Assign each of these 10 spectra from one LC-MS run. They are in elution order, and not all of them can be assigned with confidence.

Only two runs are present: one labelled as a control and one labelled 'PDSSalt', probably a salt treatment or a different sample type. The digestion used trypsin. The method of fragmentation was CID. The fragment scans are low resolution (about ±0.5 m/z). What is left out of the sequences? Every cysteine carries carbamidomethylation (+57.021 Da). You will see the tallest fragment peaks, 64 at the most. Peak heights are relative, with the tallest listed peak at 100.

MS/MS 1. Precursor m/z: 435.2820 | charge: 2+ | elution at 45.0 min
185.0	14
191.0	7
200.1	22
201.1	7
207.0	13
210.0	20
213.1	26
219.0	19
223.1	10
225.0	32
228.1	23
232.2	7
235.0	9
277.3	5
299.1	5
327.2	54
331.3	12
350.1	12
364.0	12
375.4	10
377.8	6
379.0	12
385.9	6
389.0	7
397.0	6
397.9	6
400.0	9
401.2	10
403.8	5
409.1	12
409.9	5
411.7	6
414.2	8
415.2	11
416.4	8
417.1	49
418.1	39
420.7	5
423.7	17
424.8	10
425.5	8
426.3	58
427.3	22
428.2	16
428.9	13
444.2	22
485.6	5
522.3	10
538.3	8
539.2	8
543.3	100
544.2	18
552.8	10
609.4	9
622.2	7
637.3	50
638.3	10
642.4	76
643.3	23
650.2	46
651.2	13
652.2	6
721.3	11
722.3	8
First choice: NLVVLVGR
Match confidence: firm
Theoretical neutral mass: 868.5494 Da | Error: +0.0 ppm | Intensity explained: 40% | Bonds covered: 5 of 7 | Stretches of unproven order: N1-L2, G7-R8
Matched peaks:
232.2  y2
331.3  y3
444.2  y4
543.3  y5
642.4  y6
228.1  b2
327.2  b3
210.0  b2-18
522.3  b5-17
200.1  a2
299.1  a3
426.3  parent-18^2+
544.2  y5 M+1
643.3  y6 M+1

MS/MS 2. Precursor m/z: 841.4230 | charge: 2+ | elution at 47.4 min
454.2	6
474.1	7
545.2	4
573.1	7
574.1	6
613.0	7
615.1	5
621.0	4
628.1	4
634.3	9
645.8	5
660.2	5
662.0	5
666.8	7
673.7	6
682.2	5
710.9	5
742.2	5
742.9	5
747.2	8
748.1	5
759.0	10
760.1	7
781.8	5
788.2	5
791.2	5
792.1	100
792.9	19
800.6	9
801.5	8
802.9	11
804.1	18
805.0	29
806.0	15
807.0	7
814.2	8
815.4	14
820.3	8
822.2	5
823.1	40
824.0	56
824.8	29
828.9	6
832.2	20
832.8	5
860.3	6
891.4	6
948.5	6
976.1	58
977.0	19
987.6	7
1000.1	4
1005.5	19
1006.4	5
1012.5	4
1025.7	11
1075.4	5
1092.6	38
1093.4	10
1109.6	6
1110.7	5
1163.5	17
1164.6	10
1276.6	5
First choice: IGANYASGGSGILDTTGK
Match confidence: firm
Theoretical neutral mass: 1680.8319 Da | Error: -0.3 ppm | Intensity explained: 18% | Bonds covered: 7 of 17 | Stretches of unproven order: I1-Y5, S10-I12, L13-D14, T15-K18
Matched peaks:
634.3  y6
891.4  y9
948.5  y10
1005.5  y11
1092.6  y12
1163.5  y13
1276.6  b14
832.2  parent-18^2+
1006.4  y11 M+1
1093.4  y12 M+1
1164.6  y13 M+1

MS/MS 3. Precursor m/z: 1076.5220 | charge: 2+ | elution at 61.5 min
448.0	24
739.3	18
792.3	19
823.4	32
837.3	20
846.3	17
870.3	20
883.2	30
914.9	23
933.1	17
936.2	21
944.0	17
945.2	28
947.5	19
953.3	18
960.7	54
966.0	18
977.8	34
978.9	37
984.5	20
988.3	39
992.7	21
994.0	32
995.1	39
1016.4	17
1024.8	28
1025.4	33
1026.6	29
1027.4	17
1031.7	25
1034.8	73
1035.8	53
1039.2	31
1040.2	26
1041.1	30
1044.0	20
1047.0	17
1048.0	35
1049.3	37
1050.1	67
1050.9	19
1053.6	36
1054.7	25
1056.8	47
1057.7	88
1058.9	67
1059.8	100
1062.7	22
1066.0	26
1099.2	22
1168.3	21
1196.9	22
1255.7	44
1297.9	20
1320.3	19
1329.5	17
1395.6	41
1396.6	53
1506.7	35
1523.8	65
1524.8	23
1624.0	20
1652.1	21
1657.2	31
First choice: GSNAEAVQGGLDTESYELLAK
Match confidence: good
Theoretical neutral mass: 2151.0332 Da | Error: -1.7 ppm | Intensity explained: 16% | Bonds covered: 7 of 20 | Stretches of unproven order: S2-N3, A4-V7, G9-L11, T13-E14, S15-K21
Matched peaks:
823.4  y7
1053.6  y9
1395.6  y13
1523.8  y14
947.5  y18^2+
1048.0  y20^2+
984.5  b11
1329.5  b14
739.3  b8-18
1054.7  y9 M+1
1524.8  y14 M+1

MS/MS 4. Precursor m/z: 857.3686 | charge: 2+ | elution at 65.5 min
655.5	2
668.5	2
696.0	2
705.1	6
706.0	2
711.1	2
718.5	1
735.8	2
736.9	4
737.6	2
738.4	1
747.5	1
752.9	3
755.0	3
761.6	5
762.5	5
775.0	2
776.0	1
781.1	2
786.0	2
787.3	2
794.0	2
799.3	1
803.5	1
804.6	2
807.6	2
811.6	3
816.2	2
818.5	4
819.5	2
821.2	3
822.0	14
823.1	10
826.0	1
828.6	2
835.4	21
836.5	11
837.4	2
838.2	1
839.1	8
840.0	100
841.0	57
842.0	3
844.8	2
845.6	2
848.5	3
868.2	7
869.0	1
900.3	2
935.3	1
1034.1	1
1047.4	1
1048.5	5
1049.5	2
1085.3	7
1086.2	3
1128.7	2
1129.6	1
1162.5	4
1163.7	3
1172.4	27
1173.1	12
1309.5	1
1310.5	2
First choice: GIAYM[Oxidation]DFTDESSFSK
Match confidence: good
Theoretical neutral mass: 1712.7240 Da | Error: -0.8 ppm | Intensity explained: 3% | Bonds covered: 2 of 14 | Stretches of unproven order: G1-A3, Y4-M5, D6-K15
Matched peaks:
1162.5  y10
736.9  y12^2+
848.5  parent-18^2+
1163.7  y10 M+1

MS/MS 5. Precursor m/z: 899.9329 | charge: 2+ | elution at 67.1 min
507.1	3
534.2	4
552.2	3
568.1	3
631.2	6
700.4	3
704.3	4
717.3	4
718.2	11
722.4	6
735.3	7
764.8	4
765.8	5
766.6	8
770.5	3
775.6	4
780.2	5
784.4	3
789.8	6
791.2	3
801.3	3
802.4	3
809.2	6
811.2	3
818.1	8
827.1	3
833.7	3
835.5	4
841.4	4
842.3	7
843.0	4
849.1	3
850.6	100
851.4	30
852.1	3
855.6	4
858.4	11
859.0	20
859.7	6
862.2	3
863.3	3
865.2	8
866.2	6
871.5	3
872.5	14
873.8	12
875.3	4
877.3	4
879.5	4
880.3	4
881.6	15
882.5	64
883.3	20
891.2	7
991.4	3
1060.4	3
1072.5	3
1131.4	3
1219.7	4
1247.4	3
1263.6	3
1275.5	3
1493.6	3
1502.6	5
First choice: DGNETYQGLVAVYDVR
Match confidence: fair
Matched peaks:
552.2  y4
722.4  y6
991.4  y9
865.2  b8
534.2  y4-18
791.2  b7-17
1060.4  b10-17
1131.4  b11-17
866.2  b8 M+1

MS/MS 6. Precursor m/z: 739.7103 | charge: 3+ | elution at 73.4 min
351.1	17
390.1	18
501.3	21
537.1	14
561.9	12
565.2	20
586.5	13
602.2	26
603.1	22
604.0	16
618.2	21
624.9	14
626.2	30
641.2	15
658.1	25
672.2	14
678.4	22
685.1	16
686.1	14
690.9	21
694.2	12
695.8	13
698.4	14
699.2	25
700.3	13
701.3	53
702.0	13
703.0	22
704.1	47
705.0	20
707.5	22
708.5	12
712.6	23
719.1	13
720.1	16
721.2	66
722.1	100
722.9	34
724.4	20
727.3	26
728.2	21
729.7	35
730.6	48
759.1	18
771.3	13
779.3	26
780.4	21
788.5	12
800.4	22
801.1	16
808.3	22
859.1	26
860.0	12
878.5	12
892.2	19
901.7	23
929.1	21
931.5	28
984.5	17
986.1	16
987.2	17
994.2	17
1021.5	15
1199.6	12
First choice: LLATSGVFAADNAADVVTYYR
Match confidence: good
Theoretical neutral mass: 2216.1113 Da | Error: -1.0 ppm | Intensity explained: 18% | Bonds covered: 7 of 20 | Stretches of unproven order: L1-V7, F8-A10, N12-D15, Y19-R21
Matched peaks:
501.3  y3
602.2  y4
701.3  y5
800.4  y6
586.5  y10^2+
788.5  y14^2+
931.5  b10
759.1  b16^2+
808.3  b17^2+
859.1  b18^2+
771.3  b8-18

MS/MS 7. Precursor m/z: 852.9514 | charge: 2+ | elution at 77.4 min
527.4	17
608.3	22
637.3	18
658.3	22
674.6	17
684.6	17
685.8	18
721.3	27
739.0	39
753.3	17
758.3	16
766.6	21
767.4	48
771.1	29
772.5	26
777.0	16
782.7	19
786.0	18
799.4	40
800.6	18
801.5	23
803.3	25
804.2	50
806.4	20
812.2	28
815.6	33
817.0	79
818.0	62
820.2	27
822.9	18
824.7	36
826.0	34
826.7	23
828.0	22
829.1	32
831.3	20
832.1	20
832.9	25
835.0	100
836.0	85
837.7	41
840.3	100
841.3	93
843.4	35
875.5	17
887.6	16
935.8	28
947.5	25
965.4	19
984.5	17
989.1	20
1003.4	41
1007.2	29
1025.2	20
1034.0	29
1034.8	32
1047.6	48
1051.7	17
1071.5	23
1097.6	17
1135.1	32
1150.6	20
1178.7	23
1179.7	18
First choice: IDQGIMGGLVIEFGQK
Match confidence: good
Theoretical neutral mass: 1703.8916 Da | Error: -2.0 ppm | Intensity explained: 14% | Bonds covered: 6 of 15 | Stretches of unproven order: I1-D2, Q3-I5, L9-V10, E12-K16
Matched peaks:
608.3  y5
721.3  y6
1047.6  y10
1178.7  y11
739.0  y14^2+
527.4  b5
658.3  b6
772.5  b8
984.5  b10
1097.6  b11
1179.7  y11 M+1

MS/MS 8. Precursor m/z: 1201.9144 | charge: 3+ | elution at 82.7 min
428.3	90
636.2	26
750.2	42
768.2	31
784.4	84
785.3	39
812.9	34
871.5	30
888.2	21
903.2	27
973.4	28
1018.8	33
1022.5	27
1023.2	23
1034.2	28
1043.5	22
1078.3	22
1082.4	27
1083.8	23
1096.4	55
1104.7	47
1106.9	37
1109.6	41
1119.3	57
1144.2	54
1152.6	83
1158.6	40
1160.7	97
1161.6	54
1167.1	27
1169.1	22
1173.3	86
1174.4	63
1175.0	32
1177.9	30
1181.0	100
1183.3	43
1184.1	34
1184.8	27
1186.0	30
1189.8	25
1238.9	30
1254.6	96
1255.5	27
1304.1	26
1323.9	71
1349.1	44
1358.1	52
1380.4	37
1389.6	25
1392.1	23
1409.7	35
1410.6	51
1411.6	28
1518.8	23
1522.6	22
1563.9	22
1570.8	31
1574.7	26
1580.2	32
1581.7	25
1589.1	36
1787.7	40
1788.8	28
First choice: GPASSSNALPDVAFGDTTVIDDALTETSSPTSAPVGR
Match confidence: good
Theoretical neutral mass: 3602.7224 Da | Error: -0.3 ppm | Intensity explained: 24% | Bonds covered: 7 of 36 | Stretches of unproven order: G1-D11, A13-V19, I20-T27, P30-A33, P34-R37
Matched peaks:
428.3  y4
784.4  y8
871.5  y9
1254.6  y25^2+
1304.1  y26^2+
1096.4  b12
1787.7  b19
1323.9  b27^2+
1358.1  b28-18^2+
1410.6  b29^2+ or y28^2+
1788.8  b19 M+1

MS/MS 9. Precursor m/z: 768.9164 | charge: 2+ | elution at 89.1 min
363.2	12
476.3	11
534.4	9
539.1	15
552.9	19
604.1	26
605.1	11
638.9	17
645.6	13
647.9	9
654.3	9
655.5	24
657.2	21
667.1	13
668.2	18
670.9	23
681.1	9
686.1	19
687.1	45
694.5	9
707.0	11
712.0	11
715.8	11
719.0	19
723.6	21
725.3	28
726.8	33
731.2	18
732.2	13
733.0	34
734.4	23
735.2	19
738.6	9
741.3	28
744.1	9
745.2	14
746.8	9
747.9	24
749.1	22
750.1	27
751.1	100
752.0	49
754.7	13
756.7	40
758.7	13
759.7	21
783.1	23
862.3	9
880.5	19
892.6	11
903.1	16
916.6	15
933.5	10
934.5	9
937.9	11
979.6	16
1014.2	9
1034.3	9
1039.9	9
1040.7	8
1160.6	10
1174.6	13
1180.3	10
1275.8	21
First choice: IDLSEVLYQITSR
Match confidence: firm
Theoretical neutral mass: 1535.8195 Da | Error: -0.8 ppm | Intensity explained: 11% | Bonds covered: 6 of 12 | Stretches of unproven order: I1-E5, L7-Y8, S12-R13
Matched peaks:
363.2  y3
476.3  y4
880.5  y7
979.6  y8
657.2  b6
933.5  b8
1174.6  b10
1275.8  b11

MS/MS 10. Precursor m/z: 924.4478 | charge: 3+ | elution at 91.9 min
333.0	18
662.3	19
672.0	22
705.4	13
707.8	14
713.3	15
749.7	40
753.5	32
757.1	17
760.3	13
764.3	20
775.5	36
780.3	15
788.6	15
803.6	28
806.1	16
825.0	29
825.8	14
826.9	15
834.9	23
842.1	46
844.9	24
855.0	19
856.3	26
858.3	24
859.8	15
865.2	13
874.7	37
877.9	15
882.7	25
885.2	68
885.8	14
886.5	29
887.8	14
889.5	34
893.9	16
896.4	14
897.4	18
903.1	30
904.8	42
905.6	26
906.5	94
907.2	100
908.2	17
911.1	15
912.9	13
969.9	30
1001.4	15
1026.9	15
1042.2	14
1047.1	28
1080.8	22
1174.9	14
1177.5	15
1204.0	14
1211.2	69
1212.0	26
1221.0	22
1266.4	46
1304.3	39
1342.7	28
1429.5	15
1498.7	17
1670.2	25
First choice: SDGPSLEFTCTAYPDEILIDTLSVK
Match confidence: good
Theoretical neutral mass: 2770.3259 Da | Error: -1.6 ppm | Intensity explained: 25% | Bonds covered: 8 of 24 | Stretches of unproven order: S1-F8, T9-A12, D15-E16, D20-L22, S23-K25
Matched peaks:
333.0  y3
662.3  y6
775.5  y7
1001.4  y9
672.0  y12^2+
753.5  y13^2+
969.9  y17^2+
1266.4  b12
1429.5  b13
764.3  b14^2+
885.8  b16^2+
1177.5  b11-18
1211.2  b22-18^2+
1304.3  b24-18^2+
1342.7  y12 or y24^2+